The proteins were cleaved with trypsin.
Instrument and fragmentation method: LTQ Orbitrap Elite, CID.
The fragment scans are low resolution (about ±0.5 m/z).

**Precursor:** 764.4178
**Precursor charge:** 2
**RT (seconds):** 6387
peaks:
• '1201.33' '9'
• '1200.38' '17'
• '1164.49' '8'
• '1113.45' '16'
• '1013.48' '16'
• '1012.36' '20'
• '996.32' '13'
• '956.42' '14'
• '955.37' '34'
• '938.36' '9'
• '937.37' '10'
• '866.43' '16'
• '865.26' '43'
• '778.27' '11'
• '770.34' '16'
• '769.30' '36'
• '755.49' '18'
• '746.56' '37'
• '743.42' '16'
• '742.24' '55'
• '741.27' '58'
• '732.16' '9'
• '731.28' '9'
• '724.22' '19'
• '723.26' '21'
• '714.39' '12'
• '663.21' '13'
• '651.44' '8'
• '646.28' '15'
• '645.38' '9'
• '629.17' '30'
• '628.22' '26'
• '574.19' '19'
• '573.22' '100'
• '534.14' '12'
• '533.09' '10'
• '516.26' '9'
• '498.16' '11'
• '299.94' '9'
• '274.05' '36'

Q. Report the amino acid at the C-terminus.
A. R = arginine.

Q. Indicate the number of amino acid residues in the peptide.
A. 14 residues in total.

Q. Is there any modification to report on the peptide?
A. No, nothing to report.

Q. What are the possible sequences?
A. LLTTCNIPVPSDVR
Reliability: 99%
Competing matches: none in contention

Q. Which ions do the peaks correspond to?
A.
- y2, 274.05
- y5, 573.22
- y5 iso1, 574.19
- b6-H2O, 628.22
- b6-NH3, 629.17
- b6, 646.28
- y12 2+, 651.44
- a7, 731.28
- b7-H2O, 741.27
- precursor-H2O 2+, 755.49
- y7, 769.30
- y7 iso1, 770.34
- b9-H2O, 937.37
- b9, 955.37
- b9 iso1, 956.42
- y9, 996.32
- y11, 1200.38
- y11 iso1, 1201.33

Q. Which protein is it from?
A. Phosphoglycerate kinase (pgk, Q8XD03), residues 245 to 258.

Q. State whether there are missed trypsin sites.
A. Zero.

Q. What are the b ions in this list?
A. b6 and b9.

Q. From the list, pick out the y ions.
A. y2, y5, y7, y9, y11 and y12.